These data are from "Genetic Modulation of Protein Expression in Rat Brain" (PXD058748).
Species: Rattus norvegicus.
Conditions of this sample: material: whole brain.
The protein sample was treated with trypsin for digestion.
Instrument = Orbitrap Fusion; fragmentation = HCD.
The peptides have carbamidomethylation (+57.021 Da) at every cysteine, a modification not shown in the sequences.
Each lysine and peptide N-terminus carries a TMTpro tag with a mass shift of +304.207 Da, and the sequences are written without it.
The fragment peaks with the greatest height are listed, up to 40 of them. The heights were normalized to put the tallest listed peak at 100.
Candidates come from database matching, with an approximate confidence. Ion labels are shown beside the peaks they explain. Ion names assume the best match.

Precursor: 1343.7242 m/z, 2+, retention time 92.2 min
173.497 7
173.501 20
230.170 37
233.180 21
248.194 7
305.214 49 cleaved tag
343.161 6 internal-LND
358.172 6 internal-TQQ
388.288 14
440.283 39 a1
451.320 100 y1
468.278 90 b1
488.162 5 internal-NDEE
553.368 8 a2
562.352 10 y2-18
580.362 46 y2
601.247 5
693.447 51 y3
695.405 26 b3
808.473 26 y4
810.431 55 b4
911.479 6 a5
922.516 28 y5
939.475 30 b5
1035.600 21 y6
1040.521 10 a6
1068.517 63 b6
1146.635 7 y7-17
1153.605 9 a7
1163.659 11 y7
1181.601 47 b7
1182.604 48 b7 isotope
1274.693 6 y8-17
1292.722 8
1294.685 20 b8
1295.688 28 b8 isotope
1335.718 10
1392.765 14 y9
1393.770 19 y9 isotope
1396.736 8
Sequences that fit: {"YLNDEELITQQLNDLEK": "99%"}
Calculated mass: 2685.4358 Da
Share of listed intensity explained: 87%
Cleavages seen: 14 of 16
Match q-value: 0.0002
Protein's organism: Rattus norvegicus